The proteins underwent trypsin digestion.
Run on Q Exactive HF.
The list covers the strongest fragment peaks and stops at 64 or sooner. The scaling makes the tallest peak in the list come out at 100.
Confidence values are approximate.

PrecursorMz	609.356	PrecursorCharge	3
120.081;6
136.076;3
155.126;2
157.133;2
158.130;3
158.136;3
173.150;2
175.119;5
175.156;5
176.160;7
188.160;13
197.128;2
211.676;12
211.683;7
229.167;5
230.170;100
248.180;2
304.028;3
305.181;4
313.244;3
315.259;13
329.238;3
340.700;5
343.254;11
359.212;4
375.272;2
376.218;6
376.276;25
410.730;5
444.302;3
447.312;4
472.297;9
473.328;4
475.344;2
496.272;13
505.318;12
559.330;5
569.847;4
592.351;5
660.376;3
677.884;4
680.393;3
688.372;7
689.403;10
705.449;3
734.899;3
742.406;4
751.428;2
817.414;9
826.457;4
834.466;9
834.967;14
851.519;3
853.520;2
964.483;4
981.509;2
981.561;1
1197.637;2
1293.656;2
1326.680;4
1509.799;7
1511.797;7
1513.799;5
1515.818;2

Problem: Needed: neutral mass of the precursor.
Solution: The expression (m/z − 1.00728) × 3 evaluates to 1825.046 Da.

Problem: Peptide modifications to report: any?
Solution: Yes, namely a TMT 6/10/11-plex tag on the N-terminus, a TMT 6/10/11-plex tag on K7 and a TMT 6/10/11-plex tag on K9.

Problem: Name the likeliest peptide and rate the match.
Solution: (tmt)-IESEEFK(tmt)EK(tmt), probability 99%

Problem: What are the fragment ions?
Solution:
mz,ion
120.081,F immonium
230.170,tag ion
315.259,a1
343.254,b1
376.276,y1
444.302,a2
472.297,b2
505.318,y2
559.330,b3
569.847,y5^2
660.376,a4
677.884,y7^2
688.372,b4
742.406,y8^2
817.414,b5
964.483,b6

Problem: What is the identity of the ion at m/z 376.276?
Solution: The annotation at m/z 376.276 is y1, which stands for the last residue (K), charge 1+.

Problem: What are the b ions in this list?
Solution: b1, b2, b3, b4, b5 and b6.